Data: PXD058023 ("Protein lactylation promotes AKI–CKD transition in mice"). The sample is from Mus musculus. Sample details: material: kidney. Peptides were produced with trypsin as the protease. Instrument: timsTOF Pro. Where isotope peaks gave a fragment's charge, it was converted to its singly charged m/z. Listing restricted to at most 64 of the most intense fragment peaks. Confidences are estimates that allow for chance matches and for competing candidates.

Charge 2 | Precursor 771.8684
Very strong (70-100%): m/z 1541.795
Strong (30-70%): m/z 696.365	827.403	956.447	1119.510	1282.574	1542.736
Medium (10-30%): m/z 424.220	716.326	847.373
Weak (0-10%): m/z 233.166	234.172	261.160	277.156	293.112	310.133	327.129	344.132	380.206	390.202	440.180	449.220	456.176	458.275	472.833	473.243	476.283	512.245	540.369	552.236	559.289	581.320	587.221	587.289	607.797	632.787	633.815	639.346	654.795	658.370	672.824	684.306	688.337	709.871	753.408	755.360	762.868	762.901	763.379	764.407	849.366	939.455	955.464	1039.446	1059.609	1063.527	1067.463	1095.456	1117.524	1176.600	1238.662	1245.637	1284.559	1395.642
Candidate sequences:
- FLYYEMGYK[+86.0368]SR, strong
Modified residues: hydroxyisobutyrylation on K9; Molecular formula: C73H103N15O20S; Theoretical neutral mass: 1541.7225 Da; Precursor error: -0.1 ppm; Share of listed intensity explained: 59%; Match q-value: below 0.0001; Protein: Glycerol-3-phosphate dehydrogenase, mitochondrial (Gpd2, Q64521); Precursor neutral mass: 1541.722 Da; Residues whose order the peaks leave open: K9-R11
Peak identities:
476.283,y_3
639.346,y_4
696.365,y_5
827.403,y_6
956.447,y_7
1119.510,y_8
1282.574,y_9
1395.642,y_10
261.160,b_2
424.220,b_3
587.289,b_4
716.326,b_5
847.373,b_6
1067.463,b_8
458.275,y_3-H2O
632.787,b_9-NH3^2
233.166,a_2
559.289,a_4
688.337,a_5
762.868,parent-H2O^2
277.156,internal-LY
293.112,internal-YE
456.176,internal-YYE